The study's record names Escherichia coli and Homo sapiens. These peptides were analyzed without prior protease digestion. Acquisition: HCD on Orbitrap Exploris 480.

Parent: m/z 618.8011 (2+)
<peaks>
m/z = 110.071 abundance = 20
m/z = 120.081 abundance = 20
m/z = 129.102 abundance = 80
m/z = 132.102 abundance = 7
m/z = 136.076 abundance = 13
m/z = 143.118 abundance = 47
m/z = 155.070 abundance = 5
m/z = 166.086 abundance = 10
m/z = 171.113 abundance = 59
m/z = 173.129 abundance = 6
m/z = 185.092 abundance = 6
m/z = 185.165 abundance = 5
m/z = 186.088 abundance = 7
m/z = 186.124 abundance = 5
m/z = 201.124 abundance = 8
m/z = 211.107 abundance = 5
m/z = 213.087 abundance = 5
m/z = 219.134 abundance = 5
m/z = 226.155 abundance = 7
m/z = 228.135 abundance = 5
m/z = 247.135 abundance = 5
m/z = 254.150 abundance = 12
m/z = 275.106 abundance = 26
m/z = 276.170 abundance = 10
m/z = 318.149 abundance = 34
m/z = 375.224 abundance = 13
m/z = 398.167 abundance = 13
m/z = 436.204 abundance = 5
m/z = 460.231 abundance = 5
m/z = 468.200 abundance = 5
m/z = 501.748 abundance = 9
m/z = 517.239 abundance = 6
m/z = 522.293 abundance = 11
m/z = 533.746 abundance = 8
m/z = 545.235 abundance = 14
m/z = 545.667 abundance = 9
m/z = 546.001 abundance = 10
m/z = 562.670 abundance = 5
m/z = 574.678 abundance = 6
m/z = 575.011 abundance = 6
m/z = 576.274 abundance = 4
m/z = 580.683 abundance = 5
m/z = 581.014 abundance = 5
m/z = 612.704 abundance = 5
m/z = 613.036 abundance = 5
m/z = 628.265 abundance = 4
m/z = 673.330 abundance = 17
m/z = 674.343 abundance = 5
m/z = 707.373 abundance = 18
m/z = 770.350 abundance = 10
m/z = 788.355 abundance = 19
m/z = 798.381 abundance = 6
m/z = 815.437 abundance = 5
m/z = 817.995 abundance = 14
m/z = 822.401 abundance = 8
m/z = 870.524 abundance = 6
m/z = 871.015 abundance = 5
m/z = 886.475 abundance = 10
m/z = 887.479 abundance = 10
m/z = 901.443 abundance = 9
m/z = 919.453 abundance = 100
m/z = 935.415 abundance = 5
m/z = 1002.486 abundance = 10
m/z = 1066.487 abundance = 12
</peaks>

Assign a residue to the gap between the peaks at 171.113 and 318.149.
A residue mass of 147.035, that of methionine (M) with oxidation, matches the observed gap of 147.036.

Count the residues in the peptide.
11 amino acid residues.

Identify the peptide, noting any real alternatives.
AVM(+15.99)PDGQFKDI [0.99]

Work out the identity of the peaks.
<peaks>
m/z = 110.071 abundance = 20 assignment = n/a
m/z = 120.081 abundance = 20 assignment = imm. F
m/z = 129.102 abundance = 80 assignment = n/a
m/z = 132.102 abundance = 7 assignment = y1
m/z = 136.076 abundance = 13 assignment = n/a
m/z = 143.118 abundance = 47 assignment = a2
m/z = 155.070 abundance = 5 assignment = n/a
m/z = 166.086 abundance = 10 assignment = n/a
m/z = 171.113 abundance = 59 assignment = b2
m/z = 173.129 abundance = 6 assignment = n/a
m/z = 185.092 abundance = 6 assignment = int PD-28
m/z = 185.165 abundance = 5 assignment = n/a
m/z = 186.088 abundance = 7 assignment = int GQ
m/z = 186.124 abundance = 5 assignment = n/a
m/z = 201.124 abundance = 8 assignment = n/a
m/z = 211.107 abundance = 5 assignment = n/a
m/z = 213.087 abundance = 5 assignment = int PD
m/z = 219.134 abundance = 5 assignment = n/a
m/z = 226.155 abundance = 7 assignment = n/a
m/z = 228.135 abundance = 5 assignment = n/a
m/z = 247.135 abundance = 5 assignment = n/a
m/z = 254.150 abundance = 12 assignment = b3-64
m/z = 275.106 abundance = 26 assignment = n/a
m/z = 276.170 abundance = 10 assignment = int FK
m/z = 318.149 abundance = 34 assignment = b3
m/z = 375.224 abundance = 13 assignment = y3
m/z = 398.167 abundance = 13 assignment = int PDGQ
m/z = 436.204 abundance = 5 assignment = n/a
m/z = 460.231 abundance = 5 assignment = y8^2+
m/z = 468.200 abundance = 5 assignment = n/a
m/z = 501.748 abundance = 9 assignment = y9-64^2+
m/z = 517.239 abundance = 6 assignment = n/a
m/z = 522.293 abundance = 11 assignment = y4
m/z = 533.746 abundance = 8 assignment = y9^2+
m/z = 545.235 abundance = 14 assignment = int PDGQF
m/z = 545.667 abundance = 9 assignment = n/a
m/z = 546.001 abundance = 10 assignment = n/a
m/z = 562.670 abundance = 5 assignment = n/a
m/z = 574.678 abundance = 6 assignment = n/a
m/z = 575.011 abundance = 6 assignment = n/a
m/z = 576.274 abundance = 4 assignment = n/a
m/z = 580.683 abundance = 5 assignment = n/a
m/z = 581.014 abundance = 5 assignment = n/a
m/z = 612.704 abundance = 5 assignment = n/a
m/z = 613.036 abundance = 5 assignment = n/a
m/z = 628.265 abundance = 4 assignment = n/a
m/z = 673.330 abundance = 17 assignment = int PDGQFK
m/z = 674.343 abundance = 5 assignment = n/a
m/z = 707.373 abundance = 18 assignment = y6
m/z = 770.350 abundance = 10 assignment = n/a
m/z = 788.355 abundance = 19 assignment = n/a
m/z = 798.381 abundance = 6 assignment = b8-64
m/z = 815.437 abundance = 5 assignment = n/a
m/z = 817.995 abundance = 14 assignment = n/a
m/z = 822.401 abundance = 8 assignment = y7
m/z = 870.524 abundance = 6 assignment = n/a
m/z = 871.015 abundance = 5 assignment = n/a
m/z = 886.475 abundance = 10 assignment = n/a
m/z = 887.479 abundance = 10 assignment = n/a
m/z = 901.443 abundance = 9 assignment = y8-18
m/z = 919.453 abundance = 100 assignment = y8
m/z = 935.415 abundance = 5 assignment = n/a
m/z = 1002.486 abundance = 10 assignment = y9-64
m/z = 1066.487 abundance = 12 assignment = y9
</peaks>

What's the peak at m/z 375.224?
The peak at m/z 375.224 is assigned to y3, which represents the last 3 residues (KDI), charge 1+.

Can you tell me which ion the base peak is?
mz=919.453; ion=y8; description=the last 8 residues (PDGQFKDI), charge 1+

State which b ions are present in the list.
b2 and b3.

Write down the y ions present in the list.
y1, y3, y4, y6, y7, y8 and y9.